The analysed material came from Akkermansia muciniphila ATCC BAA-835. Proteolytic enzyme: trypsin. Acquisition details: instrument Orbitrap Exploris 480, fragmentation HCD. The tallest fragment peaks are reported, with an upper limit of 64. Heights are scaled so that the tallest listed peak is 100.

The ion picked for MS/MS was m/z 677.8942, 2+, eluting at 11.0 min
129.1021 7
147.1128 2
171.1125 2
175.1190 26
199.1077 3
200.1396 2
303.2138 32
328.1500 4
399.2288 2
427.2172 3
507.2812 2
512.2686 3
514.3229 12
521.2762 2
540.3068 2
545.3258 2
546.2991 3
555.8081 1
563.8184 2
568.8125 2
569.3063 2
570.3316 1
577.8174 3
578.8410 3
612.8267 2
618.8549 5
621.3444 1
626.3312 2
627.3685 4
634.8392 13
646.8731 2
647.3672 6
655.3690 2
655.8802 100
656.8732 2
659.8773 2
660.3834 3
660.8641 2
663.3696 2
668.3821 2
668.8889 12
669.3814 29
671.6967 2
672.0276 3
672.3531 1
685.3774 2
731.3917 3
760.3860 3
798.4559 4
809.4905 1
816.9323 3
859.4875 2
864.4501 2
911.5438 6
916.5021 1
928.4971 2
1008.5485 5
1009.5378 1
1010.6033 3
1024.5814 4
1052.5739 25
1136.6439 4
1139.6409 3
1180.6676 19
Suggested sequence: TPEVIIRNEKR
Match confidence: 99%
Error: +0.7 ppm | Intensity explained: 49% | Bond coverage: 8 of 10 | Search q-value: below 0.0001 | Protein match: DNA-directed RNA polymerase subunit beta' (rpoC, B2UQY1) | Position in protein: 291-301 | Taxon: Akkermansia muciniphila | Stretches of unproven order: I6-R7, N8-E9
Assigned peaks:
129.1021 7 ?
147.1128 2 ?
171.1125 2 a2
175.1190 26 y1
199.1077 3 b2
200.1396 2 ?
303.2138 32 y2
328.1500 4 b3
399.2288 2 ?
427.2172 3 b4
507.2812 2 ?
512.2686 3 ?
514.3229 12 y8^2
521.2762 2 ?
540.3068 2 b5
545.3258 2 ?
546.2991 3 y4
555.8081 1 ?
563.8184 2 ?
568.8125 2 ?
569.3063 2 ?
570.3316 1 y9-NH3^2
577.8174 3 ?
578.8410 3 y9^2
612.8267 2 ?
618.8549 5 y10-NH3^2
621.3444 1 ?
626.3312 2 ?
627.3685 4 y10^2
634.8392 13 ?
646.8731 2 ?
647.3672 6 ?
655.3690 2 ?
655.8802 100 ?
656.8732 2 ?
659.8773 2 ?
660.3834 3 ?
660.8641 2 ?
663.3696 2 ?
668.3821 2 ?
668.8889 12 prec-H2O^2
669.3814 29 prec-NH3^2
671.6967 2 ?
672.0276 3 ?
672.3531 1 ?
685.3774 2 y5-NH3
731.3917 3 ?
760.3860 3 ?
798.4559 4 y6-NH3
809.4905 1 b7
816.9323 3 ?
859.4875 2 ?
864.4501 2 ?
911.5438 6 y7-NH3
916.5021 1 ?
928.4971 2 ?
1008.5485 5 ?
1009.5378 1 ?
1010.6033 3 y8-NH3
1024.5814 4 a9
1052.5739 25 b9
1136.6439 4 ?
1139.6409 3 ?
1180.6676 19 b10